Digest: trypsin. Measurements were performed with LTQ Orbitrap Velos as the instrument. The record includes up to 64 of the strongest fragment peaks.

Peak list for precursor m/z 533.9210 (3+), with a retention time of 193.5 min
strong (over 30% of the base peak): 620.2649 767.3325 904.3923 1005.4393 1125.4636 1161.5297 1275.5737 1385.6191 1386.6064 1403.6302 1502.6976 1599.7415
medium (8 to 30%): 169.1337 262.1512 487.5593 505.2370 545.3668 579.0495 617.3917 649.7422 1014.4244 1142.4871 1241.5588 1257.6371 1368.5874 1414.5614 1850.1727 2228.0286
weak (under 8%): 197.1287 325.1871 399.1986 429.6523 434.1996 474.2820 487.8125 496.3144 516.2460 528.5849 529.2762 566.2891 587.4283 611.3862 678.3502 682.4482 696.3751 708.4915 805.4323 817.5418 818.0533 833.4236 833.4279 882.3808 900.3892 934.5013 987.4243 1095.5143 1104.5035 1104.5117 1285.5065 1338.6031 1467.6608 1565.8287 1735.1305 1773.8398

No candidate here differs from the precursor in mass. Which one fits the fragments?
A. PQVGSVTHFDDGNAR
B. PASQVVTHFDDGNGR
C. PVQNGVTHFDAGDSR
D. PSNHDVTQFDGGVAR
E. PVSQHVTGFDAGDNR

Option C. Match counts for b and y ions: 3 for A, 1 for B, 18 for C, 1 for D and 3 for E.

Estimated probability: 99%
Peak annotations:
* 262.1512 = y2
* 434.1996 = y4
* 505.2370 = y5
* 620.2649 = y6
* 767.3325 = y7
* 904.3923 = y8
* 1005.4393 = y9
* 1104.5035 = y10
* 1161.5297 = y11
* 1275.5737 = y12
* 1403.6302 = y13
* 1502.6976 = y14
* 197.1287 = b2
* 325.1871 = b3
* 696.3751 = b7
* 833.4279 = b8
* 1095.5143 = b10
* 1338.6031 = b13
* 987.4243 = y9-H2O
* 1385.6191 = y13-H2O
* 1386.6064 = y13-NH3
* 169.1337 = a2
* 805.4323 = a8
* 399.1986 = int(VQNG)